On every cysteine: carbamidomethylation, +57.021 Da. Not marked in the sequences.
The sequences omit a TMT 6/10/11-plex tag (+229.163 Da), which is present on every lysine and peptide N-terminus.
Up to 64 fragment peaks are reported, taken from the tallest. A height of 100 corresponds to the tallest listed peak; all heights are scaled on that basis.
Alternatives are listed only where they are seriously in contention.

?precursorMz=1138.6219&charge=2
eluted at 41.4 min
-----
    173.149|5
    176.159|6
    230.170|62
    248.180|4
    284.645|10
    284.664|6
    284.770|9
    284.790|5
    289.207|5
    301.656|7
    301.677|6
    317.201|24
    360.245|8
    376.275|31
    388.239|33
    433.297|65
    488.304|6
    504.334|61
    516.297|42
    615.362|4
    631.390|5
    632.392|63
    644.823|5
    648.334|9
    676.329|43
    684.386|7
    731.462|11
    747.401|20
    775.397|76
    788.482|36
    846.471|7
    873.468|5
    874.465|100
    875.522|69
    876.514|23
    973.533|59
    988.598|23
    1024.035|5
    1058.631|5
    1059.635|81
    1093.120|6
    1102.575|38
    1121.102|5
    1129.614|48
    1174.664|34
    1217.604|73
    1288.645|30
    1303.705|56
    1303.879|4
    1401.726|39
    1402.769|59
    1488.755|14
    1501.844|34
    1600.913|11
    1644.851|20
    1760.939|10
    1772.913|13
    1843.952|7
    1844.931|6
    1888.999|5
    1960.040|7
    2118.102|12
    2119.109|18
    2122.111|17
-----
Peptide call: SAQCVVVEDAISGVQAGK (confidence 0.99)
PTMs: only the fixed ones
Formula: C91[13C]8H168N24[15N]2O32S
Calculated monoisotopic mass: 2275.2248 Da
Precursor error: +2.0 ppm
Share of listed intensity explained: 89%
Bond coverage: 17 of 17
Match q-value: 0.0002
From protein: Beta-phosphoglucomutase (DQK91_13155, A0A6P1ZF19)
Residues: 190-207
Observed mass: 2275.229 Da
Fragment annotation:
230.170,intact tag
289.207,a1
317.201,b1
360.245,a2
376.275,y1
388.239,b2
433.297,y2
488.304,a3
504.334,y3
516.297,b3
615.362,y4-NH3
632.392,y4
648.334,a4
676.329,b4
731.462,y5
747.401,a5
775.397,b5
788.482,y6
846.471,a6
874.465,b6
875.522,y7
973.533,b7
988.598,y8
1059.635,y9
1102.575,b8
1129.614,precursor-H2O^2
1174.664,y10
1217.604,b9
1288.645,b10
1303.705,y11
1401.726,b11
1402.769,y12
1488.755,b12
1501.844,y13
1600.913,y14
1644.851,b14
1760.939,y15
1772.913,b15
1843.952,b16
1888.999,y16
1960.040,y17

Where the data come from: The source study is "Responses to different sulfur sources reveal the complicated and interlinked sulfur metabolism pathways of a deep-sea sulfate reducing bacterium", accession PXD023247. The sample analysed here came from Oceanidesulfovibrio marinus. Conditions of this sample: run type: fraction series; strain: CS1; material: cells. Digestion of the proteins employed trypsin. How were the spectra acquired? On Q Exactive Plus, using HCD.